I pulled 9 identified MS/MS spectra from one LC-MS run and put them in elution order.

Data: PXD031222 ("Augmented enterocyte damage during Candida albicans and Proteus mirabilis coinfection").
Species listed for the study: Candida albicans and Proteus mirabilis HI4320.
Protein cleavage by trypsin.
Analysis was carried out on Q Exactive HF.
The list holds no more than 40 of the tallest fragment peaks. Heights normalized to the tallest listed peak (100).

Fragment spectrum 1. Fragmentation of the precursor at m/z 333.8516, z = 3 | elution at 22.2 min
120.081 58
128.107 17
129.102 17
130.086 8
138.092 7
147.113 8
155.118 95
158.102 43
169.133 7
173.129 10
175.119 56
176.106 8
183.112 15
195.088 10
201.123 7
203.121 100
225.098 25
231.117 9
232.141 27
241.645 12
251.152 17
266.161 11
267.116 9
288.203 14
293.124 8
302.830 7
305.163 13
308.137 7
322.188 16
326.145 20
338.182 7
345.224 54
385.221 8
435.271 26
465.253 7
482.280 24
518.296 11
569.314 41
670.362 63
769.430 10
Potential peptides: {"VMVTSHLGR": "90%"}
Matched intensity: 57%; Observed mass: 998.533 Da; Residues whose order the peaks leave open: V1-M2
Assigned peaks:
173.129,VT-CO internal
175.119,y1
183.112,VT-H2O internal
201.123,VT internal
203.121,a2
225.098,SH internal
231.117,b2
232.141,y2
241.645,y4^2
251.152,HL internal
308.137,TSH-H2O internal
326.145,TSH internal
338.182,SHL internal
345.224,y3
385.221,y7^2
465.253,y4-NH3
482.280,y4
569.314,y5
670.362,y6
769.430,y7

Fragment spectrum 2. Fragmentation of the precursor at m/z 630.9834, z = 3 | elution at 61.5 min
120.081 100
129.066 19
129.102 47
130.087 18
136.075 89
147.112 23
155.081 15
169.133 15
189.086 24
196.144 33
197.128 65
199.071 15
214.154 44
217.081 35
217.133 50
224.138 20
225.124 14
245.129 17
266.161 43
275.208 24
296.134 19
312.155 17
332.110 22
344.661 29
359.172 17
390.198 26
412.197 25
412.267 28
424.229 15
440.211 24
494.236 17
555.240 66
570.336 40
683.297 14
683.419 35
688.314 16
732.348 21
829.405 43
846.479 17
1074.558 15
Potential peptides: {"QLSEDPFNNYLSAHKK": "90%"}
Matched intensity: 72%; Protein's organism: Proteus mirabilis; Observed mass: 1889.928 Da; Residues whose order the peaks leave open: Q1-F7, S12-A13
Assigned peaks:
120.081,imm(F)
129.102,y1-H2O
130.087,y1-NH3
136.075,imm(Y)
147.112,y1
189.086,SE-CO internal
199.071,SE-H2O internal
214.154,a2
217.081,SE internal
217.133,PF-CO internal
224.138,b2-H2O
225.124,b2-NH3
245.129,PF internal
266.161,HK internal
275.208,y2
296.134,SAH internal
312.155,b3-NH3
332.110,SED internal
359.172,PFN internal
412.267,y3
424.229,SAHK internal
440.211,b4-H2O
555.240,b5-H2O
570.336,y5
683.419,y6
846.479,y7
1074.558,y9

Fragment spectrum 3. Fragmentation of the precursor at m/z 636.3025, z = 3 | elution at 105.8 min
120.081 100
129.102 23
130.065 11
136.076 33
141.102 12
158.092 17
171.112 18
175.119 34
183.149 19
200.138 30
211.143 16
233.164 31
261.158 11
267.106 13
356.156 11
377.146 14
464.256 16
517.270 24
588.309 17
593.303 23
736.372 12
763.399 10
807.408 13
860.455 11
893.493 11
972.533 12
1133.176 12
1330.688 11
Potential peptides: {"FIEQDPDGQNGLEAAFR": "90%"}
Matched intensity: 46%; Protein's organism: Proteus mirabilis; Observed mass: 1905.886 Da; Residues whose order the peaks leave open: F1-I2, E3-N10, G11-L12, A14-F16
Assigned peaks:
120.081,imm(F)
158.092,y1-NH3
171.112,GL internal
175.119,y1
233.164,a2
261.158,b2
464.256,y4
593.303,y5
763.399,y7

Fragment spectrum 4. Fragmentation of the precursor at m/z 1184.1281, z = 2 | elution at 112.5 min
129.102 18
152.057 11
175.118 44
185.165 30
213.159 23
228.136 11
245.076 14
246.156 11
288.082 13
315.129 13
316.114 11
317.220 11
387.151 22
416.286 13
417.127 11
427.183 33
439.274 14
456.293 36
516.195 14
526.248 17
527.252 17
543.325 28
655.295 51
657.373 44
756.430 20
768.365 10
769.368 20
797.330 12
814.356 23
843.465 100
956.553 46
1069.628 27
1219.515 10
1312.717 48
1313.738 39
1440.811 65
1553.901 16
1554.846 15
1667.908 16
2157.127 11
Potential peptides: {"IVGDDEANIKENLISVNSPIAR": "99%"}
Matched intensity: 68%; Protein's organism: Proteus mirabilis; Observed mass: 2366.242 Da; Residues whose order the peaks leave open: I1-V2, G3-N8, E11-N12, P19-I20
Assigned peaks:
175.118,y1
185.165,a2
213.159,b2
228.136,NI internal
245.076,DE internal
246.156,y2
288.082,GDD internal
315.129,EAN internal
316.114,DEA internal
387.151,VGDD internal
417.127,GDDE internal
456.293,y4
543.325,y5
657.373,y6
756.430,y7
797.330,b8-NH3
814.356,b8
843.465,y8
956.553,y9
1069.628,y10
1312.717,y12
1440.811,y13
1553.901,y14

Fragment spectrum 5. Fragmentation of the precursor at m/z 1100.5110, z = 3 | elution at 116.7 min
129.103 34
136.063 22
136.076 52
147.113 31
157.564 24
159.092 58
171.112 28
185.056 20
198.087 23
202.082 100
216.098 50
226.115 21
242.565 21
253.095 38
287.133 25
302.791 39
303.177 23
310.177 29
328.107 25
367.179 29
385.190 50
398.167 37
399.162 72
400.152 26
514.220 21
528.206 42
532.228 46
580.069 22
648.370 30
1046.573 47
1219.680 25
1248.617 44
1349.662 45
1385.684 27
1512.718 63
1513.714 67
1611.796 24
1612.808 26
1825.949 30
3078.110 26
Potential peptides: {"SNNTEPTWM[Oxidation]PDGQTLVYTSDQGGRPQIYK": "90%"}
Matched intensity: 67%; Protein's organism: Proteus mirabilis; Observed mass: 3298.511 Da; Residues whose order the peaks leave open: S1-N2, N3-Q13, T14-L15, S19-D20, Q21-R24, P25-I27
Assigned peaks:
129.103,y1-H2O
136.076,imm(Y)
147.113,y1
159.092,imm(W)
185.056,b2-NH3
198.087,NT-H2O internal
202.082,b2
216.098,NT internal
287.133,GQT internal
310.177,y2
398.167,PDGQ internal
399.162,b4-H2O
400.152,b4-NH3
528.206,b5-H2O
648.370,y5
1046.573,y9
1248.617,y11
1349.662,y12
1512.718,y13
1513.714,y13 13C
1611.796,y14
1612.808,y14 13C
1825.949,y16

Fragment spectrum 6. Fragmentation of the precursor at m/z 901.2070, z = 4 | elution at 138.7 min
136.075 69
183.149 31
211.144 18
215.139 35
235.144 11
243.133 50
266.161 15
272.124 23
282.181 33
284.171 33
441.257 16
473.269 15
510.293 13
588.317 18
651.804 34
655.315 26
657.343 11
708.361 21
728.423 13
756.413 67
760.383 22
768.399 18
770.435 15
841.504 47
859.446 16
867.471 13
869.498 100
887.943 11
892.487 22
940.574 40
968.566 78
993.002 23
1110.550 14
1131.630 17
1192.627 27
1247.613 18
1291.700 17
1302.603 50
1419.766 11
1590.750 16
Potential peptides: {"VANRFPAIVYGGNEEPIAIDLDHNEVINQEHK": "90%"}
Matched intensity: 65%; Protein's organism: Proteus mirabilis; Observed mass: 3600.799 Da; Residues whose order the peaks leave open: V1-R4, F5-A7, G11-E15, P16-I17, A18-I19, D20-D22, N24-E25, N28-E30, H31-K32
Assigned peaks:
136.075,imm(Y)
183.149,PI-CO internal
211.144,PI internal
266.161,y2-H2O
282.181,PAI internal
284.171,y2
441.257,b4
510.293,PIAID internal
655.315,y5
728.423,a7
756.413,b7
768.399,y6
841.504,a8
867.471,y7
869.498,b8
887.943,y15^2
940.574,a9
968.566,b9
993.002,y17^2
1110.550,y9
1131.630,b10
1247.613,y10
1590.750,y13

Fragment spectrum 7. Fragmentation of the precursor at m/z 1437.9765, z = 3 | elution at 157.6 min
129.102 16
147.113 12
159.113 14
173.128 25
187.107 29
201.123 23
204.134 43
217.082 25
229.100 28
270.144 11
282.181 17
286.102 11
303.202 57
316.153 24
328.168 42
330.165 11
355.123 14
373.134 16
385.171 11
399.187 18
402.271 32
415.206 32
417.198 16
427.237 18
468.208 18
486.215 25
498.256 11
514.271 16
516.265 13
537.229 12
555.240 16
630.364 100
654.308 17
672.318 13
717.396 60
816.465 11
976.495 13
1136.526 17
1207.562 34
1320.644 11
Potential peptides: {"VSIDTSSIQYENDDLMRPDFNSDDYAIAC[Carbamidomethyl]C[Carbamidomethyl]VSPMVVGK": "90%"}
Matched intensity: 74%; Protein's organism: Proteus mirabilis; Observed mass: 4310.908 Da; Residues whose order the peaks leave open: V1-S2, I3-T5, S6-A26, P33-M34
Assigned peaks:
129.102,y1-H2O
147.113,y1
159.113,a2
173.128,SI-CO internal
187.107,b2
201.123,SI internal
204.134,y2
217.082,DT internal
229.100,PM internal
282.181,b3-H2O
303.202,y3
328.168,PMV internal
330.165,IDT internal
402.271,y4
417.198,SIDT internal
427.237,PMVV internal
498.256,b5-H2O
516.265,b5
630.364,y6
672.318,b7-H2O
717.396,y7
816.465,y8
976.495,y9
1136.526,y10
1207.562,y11
1320.644,y12

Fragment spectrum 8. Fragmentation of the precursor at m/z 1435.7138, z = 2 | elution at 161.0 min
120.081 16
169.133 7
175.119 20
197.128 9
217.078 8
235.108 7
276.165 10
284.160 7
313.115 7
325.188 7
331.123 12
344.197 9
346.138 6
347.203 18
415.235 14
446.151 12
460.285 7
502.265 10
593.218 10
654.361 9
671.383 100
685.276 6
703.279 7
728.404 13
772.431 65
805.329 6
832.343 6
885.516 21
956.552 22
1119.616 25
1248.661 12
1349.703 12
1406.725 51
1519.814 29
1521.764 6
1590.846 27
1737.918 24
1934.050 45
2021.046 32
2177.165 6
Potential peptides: {"FSENDTGVSPVFALGTEYAITPNIATR": "99%"}
Matched intensity: 88%; Protein's organism: Proteus mirabilis; Observed mass: 2869.413 Da; Residues whose order the peaks leave open: F1-S2, E3-D5, G7-S9, P10-V11, P22-N23
Assigned peaks:
120.081,imm(F)
169.133,PV-CO internal
175.119,y1
197.128,PV internal
235.108,b2
276.165,y2
284.160,VSP internal
313.115,SEN-H2O internal
325.188,PNI internal
331.123,SEN internal
344.197,PVF internal
346.138,b3-H2O
347.203,y3
415.235,PVFA internal
446.151,SEND internal
460.285,y4
593.218,b5
654.361,y6-NH3
671.383,y6
772.431,y7
832.343,b8-H2O
885.516,y8
956.552,y9
1119.616,y10
1248.661,y11
1349.703,y12
1406.725,y13
1519.814,y14
1590.846,y15
1737.918,y16
1934.050,y18
2177.165,y21

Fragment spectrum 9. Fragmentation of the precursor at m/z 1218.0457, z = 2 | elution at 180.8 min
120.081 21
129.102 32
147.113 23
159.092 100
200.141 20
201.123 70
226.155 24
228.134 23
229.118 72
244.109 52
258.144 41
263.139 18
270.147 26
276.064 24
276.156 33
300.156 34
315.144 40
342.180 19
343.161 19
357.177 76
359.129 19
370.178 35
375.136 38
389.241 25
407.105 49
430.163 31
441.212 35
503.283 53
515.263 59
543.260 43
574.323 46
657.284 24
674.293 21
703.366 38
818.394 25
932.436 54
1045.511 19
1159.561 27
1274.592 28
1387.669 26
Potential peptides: {"DLAGWMC[Carbamidomethyl]DVLDNINDEANIEK": "99%"}
Matched intensity: 84%; Protein's organism: Proteus mirabilis; Observed mass: 2434.077 Da; Residues whose order the peaks leave open: D1-L2, C7-V9
Assigned peaks:
129.102,y1-H2O
147.113,y1
159.092,imm(W)
200.141,NI-CO internal
201.123,a2
228.134,NI internal
229.118,b2
244.109,GW internal
258.144,y2-H2O
276.064,C[Carbamidomethyl]D internal
276.156,y2
300.156,b3
315.144,AGW internal
342.180,NIN internal
343.161,LDN internal
357.177,b4
375.136,C[Carbamidomethyl]DV internal
389.241,y3
407.105,MC[Carbamidomethyl]D internal
503.283,y4
515.263,a5
543.260,b5
574.323,y5
674.293,b6
703.366,y6
818.394,y7
932.436,y8
1045.511,y9
1159.561,y10
1274.592,y11
1387.669,y12